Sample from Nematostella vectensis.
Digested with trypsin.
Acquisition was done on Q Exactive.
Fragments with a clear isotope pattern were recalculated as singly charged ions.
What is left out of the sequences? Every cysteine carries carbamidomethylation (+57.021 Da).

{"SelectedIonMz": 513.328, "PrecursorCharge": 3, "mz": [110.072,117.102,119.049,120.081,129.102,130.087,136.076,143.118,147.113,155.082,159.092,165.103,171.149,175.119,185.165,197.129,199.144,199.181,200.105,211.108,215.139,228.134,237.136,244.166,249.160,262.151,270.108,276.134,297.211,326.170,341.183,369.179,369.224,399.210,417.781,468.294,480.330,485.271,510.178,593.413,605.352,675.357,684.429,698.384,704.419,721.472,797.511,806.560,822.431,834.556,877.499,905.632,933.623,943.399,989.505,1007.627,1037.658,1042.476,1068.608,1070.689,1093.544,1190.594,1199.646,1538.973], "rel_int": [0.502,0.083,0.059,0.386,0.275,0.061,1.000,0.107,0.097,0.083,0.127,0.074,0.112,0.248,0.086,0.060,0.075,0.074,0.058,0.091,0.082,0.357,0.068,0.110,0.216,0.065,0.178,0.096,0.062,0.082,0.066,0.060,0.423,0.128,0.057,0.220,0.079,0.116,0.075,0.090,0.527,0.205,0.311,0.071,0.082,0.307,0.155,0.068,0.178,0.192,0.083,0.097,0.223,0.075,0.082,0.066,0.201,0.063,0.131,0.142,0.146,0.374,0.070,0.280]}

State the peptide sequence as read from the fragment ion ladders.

The precursor, m/z 513.328 with charge state 3+, has neutral mass 1536.962 Da.

y ladder, starting at 19.018 for water plus a proton, read from the C-terminus:
y1 175.119: +156.101 = R
y3 369.224: +194.105 = maybe P + P
y4 468.294: +99.070 = V
y5 605.352: +137.058 = H
y6 704.419: +99.067 = V
How far from the last y ion to MH+? 833.55 = residues left unassigned

b series, N-terminal end first, starting from the mass of a proton (1.007):
b? 480.330: +479.323 = residues left unassigned
b? 593.413: +113.083 = L/I
b? 721.472: +128.059 = Q
b? 834.556: +113.084 = L/I
b? 933.623: +99.067 = V
b? 1070.689: +137.066 = H

That gives [479.323 Da]LQLVHV[194.105 Da]R; these steps do not settle the rest. L = Leu or Ile.

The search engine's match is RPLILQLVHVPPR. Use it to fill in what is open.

479.323: RPLI, 479.322 by calculation
194.105: PP, 194.106 by calculation
Whole peptide: calculated 1536.962 Da, measured 1536.962.

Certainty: firm, 99%
Ions assigned:
imm(H) 110.072
y1 175.119
b2-17 237.136
b5^2 297.211
y3 369.224
b7^2 417.781
y4 468.294
b4 480.330
b5 593.413
y5 605.352
y6 704.419
b6 721.472
a7 806.560
b7 834.556
a8 905.632
b8 933.623
b9 1070.689